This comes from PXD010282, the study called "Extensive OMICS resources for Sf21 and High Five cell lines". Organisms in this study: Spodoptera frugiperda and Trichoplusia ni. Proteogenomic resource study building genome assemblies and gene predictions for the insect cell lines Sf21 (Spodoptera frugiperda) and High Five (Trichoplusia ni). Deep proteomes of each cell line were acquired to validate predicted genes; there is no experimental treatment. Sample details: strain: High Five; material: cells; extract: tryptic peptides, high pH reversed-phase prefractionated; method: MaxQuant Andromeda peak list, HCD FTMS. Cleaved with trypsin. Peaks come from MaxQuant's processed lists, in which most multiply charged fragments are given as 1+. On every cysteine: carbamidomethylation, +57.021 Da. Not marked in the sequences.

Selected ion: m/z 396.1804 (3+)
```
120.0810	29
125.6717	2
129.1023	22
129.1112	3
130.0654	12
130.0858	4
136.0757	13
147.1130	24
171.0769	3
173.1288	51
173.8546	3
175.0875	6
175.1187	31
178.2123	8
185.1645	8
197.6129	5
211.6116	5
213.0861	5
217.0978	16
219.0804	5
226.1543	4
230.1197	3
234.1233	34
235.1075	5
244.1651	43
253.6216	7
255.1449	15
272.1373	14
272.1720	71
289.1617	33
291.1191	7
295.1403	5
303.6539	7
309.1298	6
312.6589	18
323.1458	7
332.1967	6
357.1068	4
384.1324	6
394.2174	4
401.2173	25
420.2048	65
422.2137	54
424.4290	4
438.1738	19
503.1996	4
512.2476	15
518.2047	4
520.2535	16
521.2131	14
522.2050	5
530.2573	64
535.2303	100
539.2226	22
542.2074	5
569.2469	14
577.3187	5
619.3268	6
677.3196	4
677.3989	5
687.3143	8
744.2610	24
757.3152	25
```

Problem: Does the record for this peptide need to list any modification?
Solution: No reportable modification.

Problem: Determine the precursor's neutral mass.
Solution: The value is 1185.519 Da, the product of (m/z − 1.00728) and 3.

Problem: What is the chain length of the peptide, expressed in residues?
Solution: The peptide has 10 residues.

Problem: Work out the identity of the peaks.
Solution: 175.12 is y_1 +R | 289.16 is y_2 +N | 420.20 is y_3 +M | 535.23 is y_4 +D | 309.13 is b_3 +GNH | 438.17 is b_4 +E | 539.22 is b_5 +T | 272.14 is y_2-NH3 | 518.20 is y_4-NH3 | 291.12 is b_3-H2O | 521.21 is b_5-H2O

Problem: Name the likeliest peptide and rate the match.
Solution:
1. GNHETLDMNR (99%)

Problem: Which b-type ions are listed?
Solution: b3, b4 and b5.

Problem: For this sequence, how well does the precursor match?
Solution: The theoretical value, m/z 396.1805, yields a relative error of -0.3 ppm.